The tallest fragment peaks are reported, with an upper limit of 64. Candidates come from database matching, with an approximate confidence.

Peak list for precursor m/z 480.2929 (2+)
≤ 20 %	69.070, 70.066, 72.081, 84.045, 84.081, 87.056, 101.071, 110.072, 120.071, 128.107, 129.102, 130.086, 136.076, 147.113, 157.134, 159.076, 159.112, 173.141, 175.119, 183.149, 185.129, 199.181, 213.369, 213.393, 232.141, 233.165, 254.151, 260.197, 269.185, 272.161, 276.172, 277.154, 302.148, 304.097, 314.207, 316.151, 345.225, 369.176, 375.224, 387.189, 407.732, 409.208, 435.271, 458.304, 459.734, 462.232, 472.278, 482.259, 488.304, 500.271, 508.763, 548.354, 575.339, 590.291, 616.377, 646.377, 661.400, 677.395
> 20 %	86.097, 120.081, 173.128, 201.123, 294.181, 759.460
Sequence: SILASLDIK [almost certain]
Mods: none; Chemical formula: C43H78N10O14; Intensity explained: 63%; Bond coverage: 7 of 8; Measured neutral mass: 958.571 Da; Order taken from the database: S1-I2
Peak labels:
84.081  K-NH3 immonium
86.097  L/I immonium
129.102  y1-H2O
130.086  y1-NH3
147.113  y1
157.134  internal LA-CO
159.076  internal AS
173.128  a2
185.129  internal LA
201.123  b2
254.151  internal LAS-H2O
260.197  y2
272.161  internal LAS
314.207  b3
316.151  internal SLD
375.224  y3
387.189  internal ASLD
472.278  b5
488.304  y4
575.339  y5
646.377  y6
759.460  y7

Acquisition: The sample under study is from Maribacter sp. MAR_2009_72. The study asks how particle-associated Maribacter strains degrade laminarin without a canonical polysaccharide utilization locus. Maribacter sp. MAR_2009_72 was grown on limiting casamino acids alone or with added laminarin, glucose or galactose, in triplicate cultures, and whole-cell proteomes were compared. Conditions of this sample: strain: MAR_2009_72 (DSM 29384); material: cells; medium: HaHa_100V with 0.3 g/L casamino acids; treatment: galactose; dose: 2 g/L; time: harvest at OD600 0.25. Cleavage enzyme: trypsin. The fragmentation method was HCD, and the measurements were made on Q Exactive HF.